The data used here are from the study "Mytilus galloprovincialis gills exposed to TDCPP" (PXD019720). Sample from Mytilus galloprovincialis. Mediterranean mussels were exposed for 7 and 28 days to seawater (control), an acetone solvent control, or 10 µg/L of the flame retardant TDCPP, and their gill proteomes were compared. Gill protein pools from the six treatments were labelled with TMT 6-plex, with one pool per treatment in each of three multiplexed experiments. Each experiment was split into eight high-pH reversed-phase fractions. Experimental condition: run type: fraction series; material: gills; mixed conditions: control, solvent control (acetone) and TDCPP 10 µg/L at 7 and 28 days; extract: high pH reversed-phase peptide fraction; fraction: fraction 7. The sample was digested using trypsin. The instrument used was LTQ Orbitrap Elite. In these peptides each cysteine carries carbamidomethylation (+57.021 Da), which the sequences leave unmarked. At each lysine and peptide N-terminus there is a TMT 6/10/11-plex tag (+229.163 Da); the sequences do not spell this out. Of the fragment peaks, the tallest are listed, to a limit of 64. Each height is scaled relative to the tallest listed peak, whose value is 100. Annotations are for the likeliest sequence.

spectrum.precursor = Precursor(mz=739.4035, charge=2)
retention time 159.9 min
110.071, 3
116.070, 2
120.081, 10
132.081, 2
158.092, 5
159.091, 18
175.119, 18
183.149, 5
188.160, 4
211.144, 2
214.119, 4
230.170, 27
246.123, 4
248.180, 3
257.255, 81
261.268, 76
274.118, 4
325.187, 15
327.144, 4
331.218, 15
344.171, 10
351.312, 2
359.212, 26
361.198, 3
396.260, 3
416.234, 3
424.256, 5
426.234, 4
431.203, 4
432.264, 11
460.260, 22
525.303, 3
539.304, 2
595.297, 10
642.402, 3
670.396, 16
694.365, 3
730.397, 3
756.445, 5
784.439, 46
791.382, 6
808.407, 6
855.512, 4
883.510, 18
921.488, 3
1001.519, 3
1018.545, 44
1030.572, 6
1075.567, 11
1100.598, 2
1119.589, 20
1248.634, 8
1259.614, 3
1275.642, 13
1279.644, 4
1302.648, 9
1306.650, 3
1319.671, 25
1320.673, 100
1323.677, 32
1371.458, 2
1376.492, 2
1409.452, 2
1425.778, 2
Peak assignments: 175.119: y1, 361.198: y2, 595.297: y4, 694.365: y5, 808.407: y6, 921.488: y7, 1018.545: y8, 1119.589: y9, 359.212: b1, 460.260: b2, 670.396: b4, 784.439: b5, 883.510: b6, 1030.572: b7, 158.092: y1-NH3, 344.171: y2-NH3, 431.203: y3-NH3, 791.382: y6-NH3, 1001.519: y8-NH3, 539.304: b3-H2O, 331.218: a1, 432.264: a2, 642.402: a4, 756.445: a5, 855.512: a6, 730.397: parent-H2O^2, 183.149: internal-PI-CO, 211.144: internal-PI, 214.119: internal-NV, 246.123: internal-SW-CO, 274.118: internal-SW, 325.187: internal-PIN, 424.256: internal-PINV, 426.234: internal-TPIN, 120.081: F immonium, 159.091: W immonium, 230.170: intact tag
Sequence: ETPINVFSWR
Chance of being right: 0.99
Mods: only the fixed ones | Formula: C66[13C]4H105N16[15N]O18 | Calculated monoisotopic mass: 1476.7928 Da | Precursor mass error: -0.2 ppm | Intensity explained: 50% | Cleavages seen: 9 of 9 | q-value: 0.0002 | Order not shown by the fragments: none